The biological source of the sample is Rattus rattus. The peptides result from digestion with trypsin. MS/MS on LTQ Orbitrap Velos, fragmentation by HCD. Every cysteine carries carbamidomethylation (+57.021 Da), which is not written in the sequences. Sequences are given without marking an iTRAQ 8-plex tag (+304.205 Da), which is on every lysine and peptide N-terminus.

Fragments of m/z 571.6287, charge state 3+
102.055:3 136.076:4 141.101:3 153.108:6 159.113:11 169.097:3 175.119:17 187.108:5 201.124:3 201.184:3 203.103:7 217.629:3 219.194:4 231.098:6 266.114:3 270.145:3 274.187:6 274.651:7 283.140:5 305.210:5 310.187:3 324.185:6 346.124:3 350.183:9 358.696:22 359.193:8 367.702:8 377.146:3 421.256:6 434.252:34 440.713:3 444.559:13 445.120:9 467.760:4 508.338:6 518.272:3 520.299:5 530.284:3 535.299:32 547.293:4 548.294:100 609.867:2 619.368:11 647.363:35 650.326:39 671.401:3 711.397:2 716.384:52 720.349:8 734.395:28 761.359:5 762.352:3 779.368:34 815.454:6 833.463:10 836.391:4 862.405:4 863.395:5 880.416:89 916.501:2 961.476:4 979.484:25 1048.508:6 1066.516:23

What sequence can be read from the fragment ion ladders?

At charge 3+, a precursor m/z of 571.6287 gives a neutral mass of 1711.864 Da.

y-ion ladder, read starting at the C-terminus, from H2O plus a proton (19.018):
y1 175.119: +156.101 = R
y2 274.187: +99.068 = V
y3 421.256: +147.069 = F
y4 535.299: +114.043 = N
y5 650.326: +115.027 = D
y6 779.368: +129.042 = E
y7 880.416: +101.048 = T
y8 979.484: +99.068 = V
y9 1066.516: +87.032 = S
From the last y ion up to MH+: 646.36 = residues left unassigned

b ions: N-terminus first, starting mass one proton (1.007):
b1 434.252: +433.245 = E with the terminal +304.21
b2 548.294: +114.042 = N
b3 647.363: +99.069 = V
b4 734.395: +87.032 = S
b5 833.463: +99.068 = V

Calculated mass 1711.868 Da; matched peptide ENVSVTEDNFVR.

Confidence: almost certain, 99%
Explained peaks:
548.294,b2+
880.416,y7+
716.384,b4-H2O+
650.326,y5+
647.363,b3+
779.368,y6+
434.252,b1+
535.299,y4+
734.395,b4+
979.484,y8+
1066.516,y9+
175.119,y1+
159.113,internal-VS-CO
619.368,a3+
833.463,b5+
203.103,internal-TE-CO
815.454,b5-H2O+
231.098,internal-TE
274.187,y2+
421.256,y3+
1048.508,y9-H2O+
520.299,a2+
863.395,y7-NH3+
305.210,whole tag
761.359,y6-H2O+
187.108,internal-VS
862.405,y7-H2O+
961.476,y8-H2O+
377.146,internal-DNF
762.352,y6-H2O+ isotope
518.272,y4-NH3+
530.284,b2-H2O+
169.097,internal-VS-H2O
102.055,imm E
440.713,y7++
346.124,internal-TED
201.124,internal-VT
916.501,b6-H2O+